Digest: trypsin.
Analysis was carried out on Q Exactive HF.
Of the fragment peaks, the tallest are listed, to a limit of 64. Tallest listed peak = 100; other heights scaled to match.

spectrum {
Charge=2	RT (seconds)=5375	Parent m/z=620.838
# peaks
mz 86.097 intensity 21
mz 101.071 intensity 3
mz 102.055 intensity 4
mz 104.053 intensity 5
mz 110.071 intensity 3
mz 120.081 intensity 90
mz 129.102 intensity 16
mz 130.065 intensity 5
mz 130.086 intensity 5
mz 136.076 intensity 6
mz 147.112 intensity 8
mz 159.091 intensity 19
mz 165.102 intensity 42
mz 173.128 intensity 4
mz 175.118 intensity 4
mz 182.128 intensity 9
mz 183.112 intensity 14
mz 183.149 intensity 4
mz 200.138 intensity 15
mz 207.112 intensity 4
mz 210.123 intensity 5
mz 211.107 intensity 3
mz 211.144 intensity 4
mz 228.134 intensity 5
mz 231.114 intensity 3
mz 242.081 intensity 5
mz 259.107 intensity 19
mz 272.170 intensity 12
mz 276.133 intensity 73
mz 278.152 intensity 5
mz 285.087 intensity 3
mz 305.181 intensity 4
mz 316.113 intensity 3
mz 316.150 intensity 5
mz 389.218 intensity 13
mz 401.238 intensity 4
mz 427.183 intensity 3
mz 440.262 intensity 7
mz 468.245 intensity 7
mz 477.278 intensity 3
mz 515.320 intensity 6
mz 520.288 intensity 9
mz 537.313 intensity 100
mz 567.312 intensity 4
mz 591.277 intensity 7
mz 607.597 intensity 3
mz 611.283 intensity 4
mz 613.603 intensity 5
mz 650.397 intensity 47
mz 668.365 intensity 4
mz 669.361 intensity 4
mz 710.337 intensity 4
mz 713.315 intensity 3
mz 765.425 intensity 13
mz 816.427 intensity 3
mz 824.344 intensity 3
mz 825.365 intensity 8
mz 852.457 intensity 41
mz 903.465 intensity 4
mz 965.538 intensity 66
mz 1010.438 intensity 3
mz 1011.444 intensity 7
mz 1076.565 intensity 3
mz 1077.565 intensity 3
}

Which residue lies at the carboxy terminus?
Arginine, i.e. R.

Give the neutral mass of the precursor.
The expression (m/z − 1.00728) × 2 evaluates to 1239.661 Da.

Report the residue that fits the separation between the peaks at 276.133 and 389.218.
A gap of 113.085 fits leucine or isoleucine (L/I), residue mass 113.084.

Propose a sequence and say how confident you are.
FQLSDIPPAPR 99%

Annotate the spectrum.
m/z 175.118: y1 +R
m/z 272.170: y2 +P
m/z 440.262: y4 +PA
m/z 537.313: y5 +P
m/z 650.397: y6 +I
m/z 765.425: y7 +D
m/z 852.457: y8 +S
m/z 965.538: y9 +L
m/z 276.133: b2 +FQ
m/z 389.218: b3 +L
m/z 591.277: b5 +SD
m/z 520.288: y5-NH3
m/z 1076.565: y10-NH3
m/z 259.107: b2-NH3
m/z 183.149: internal IP-CO
m/z 211.144: internal IP
m/z 316.150: internal LSD
m/z 86.097: imm(L/I)
m/z 101.071: imm(Q)
m/z 120.081: imm(F)
m/z 1077.565: y10-NH3 13C